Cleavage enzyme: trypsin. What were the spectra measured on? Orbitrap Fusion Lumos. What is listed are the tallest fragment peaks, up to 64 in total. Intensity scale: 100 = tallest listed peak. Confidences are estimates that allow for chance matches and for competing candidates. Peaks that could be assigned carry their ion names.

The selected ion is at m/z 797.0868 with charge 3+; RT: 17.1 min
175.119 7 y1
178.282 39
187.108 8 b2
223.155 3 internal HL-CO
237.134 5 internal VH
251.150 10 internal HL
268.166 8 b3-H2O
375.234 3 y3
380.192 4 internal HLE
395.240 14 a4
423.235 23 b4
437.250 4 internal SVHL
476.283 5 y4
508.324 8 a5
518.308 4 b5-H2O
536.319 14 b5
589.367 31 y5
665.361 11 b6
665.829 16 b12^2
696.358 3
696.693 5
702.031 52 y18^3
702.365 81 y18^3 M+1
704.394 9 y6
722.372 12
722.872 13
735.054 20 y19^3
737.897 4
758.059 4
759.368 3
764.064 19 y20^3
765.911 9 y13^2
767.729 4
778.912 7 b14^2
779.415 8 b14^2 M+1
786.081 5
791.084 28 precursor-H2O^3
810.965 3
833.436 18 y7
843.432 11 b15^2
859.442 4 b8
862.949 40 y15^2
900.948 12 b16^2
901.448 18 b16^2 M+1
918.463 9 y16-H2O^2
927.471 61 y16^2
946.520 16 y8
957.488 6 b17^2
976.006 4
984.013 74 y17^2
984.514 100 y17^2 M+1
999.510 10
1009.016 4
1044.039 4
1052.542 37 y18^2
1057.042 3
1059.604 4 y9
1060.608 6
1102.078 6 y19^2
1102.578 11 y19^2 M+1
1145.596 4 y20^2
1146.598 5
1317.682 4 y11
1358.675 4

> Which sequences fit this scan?
VSVHLEGHGREEIIEDLTISR (99%)